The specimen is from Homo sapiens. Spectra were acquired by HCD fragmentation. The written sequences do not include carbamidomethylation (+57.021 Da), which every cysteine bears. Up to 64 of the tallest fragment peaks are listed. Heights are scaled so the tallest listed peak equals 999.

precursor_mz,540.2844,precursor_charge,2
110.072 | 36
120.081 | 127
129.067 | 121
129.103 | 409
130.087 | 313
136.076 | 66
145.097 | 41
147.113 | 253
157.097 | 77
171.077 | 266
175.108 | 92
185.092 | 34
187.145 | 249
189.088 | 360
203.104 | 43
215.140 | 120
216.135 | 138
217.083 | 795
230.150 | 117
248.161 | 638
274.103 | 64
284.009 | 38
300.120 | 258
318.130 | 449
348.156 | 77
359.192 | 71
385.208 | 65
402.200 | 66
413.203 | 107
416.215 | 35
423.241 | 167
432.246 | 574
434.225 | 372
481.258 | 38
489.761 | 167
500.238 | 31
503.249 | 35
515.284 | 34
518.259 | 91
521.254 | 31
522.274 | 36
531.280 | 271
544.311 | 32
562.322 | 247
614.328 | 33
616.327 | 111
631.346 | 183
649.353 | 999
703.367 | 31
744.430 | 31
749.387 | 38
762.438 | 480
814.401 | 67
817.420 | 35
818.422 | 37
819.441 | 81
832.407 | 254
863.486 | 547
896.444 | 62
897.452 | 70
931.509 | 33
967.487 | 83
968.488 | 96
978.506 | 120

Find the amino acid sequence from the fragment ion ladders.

Precursor m/z 540.2844, charge 2+, neutral mass 1078.554 Da.

Series: y; read from: C-terminus; start: water plus a proton (19.018):
y1 147.113: +128.095 = K
y2 248.161: +101.048 = T
y(n) 434.225: +186.064 = a gap, perhaps W, or A + D, or E + G
y(n) 562.322: +128.097 = K
y(n) 649.353: +87.031 = S
y(n) 762.438: +113.085 = L/I
y(n) 863.486: +101.048 = T
y(n) 978.506: +115.020 = D
What remains between the final y ion and the whole peptide (MH+)? 101.06 = T

In the b series, reading runs from the N-terminus and begins at a proton (1.007):
b2 217.083: +216.076 = a gap, perhaps D + T, or E + S
b3 318.130: +101.047 = T
b(n) 703.367: +385.237 = an unassigned stretch
b(n) 832.407: +129.040 = E
Final b -> MH+ less water: 229.14 = a gap, perhaps K + T

The complement of y 434.225 lies 57.02 from b 703.367: G

For the matched peptide, TDTLSKGETK, the calculated mass is 1078.551 Da. Caveat: nothing in these steps tells L from I.

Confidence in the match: 99%
Interpreted peaks: 147.113 y1, 248.161 y2, 434.225 y4, 562.322 y5, 649.353 y6, 762.438 y7, 863.486 y8, 432.246 y8 2+, 978.506 y9, 489.761 y9 2+, 217.083 b2, 318.130 b3, 703.367 b7, 832.407 b8, 129.103 y1-H2O, 130.087 y1-NH3, 230.150 y2-H2O, 359.192 y3-H2O, 416.215 y4-H2O, 544.311 y5-H2O, 631.346 y6-H2O, 744.430 y7-H2O, 423.241 y8-H2O 2+, 300.120 b3-H2O, 413.203 b4-H2O, 500.238 b5-H2O, 814.401 b8-H2O, 189.088 a2, 531.280 precursor-H2O 2+, 187.145 internal-TL-CO, 215.140 internal-TL, 216.135 internal-SK, 402.200 internal-SKGE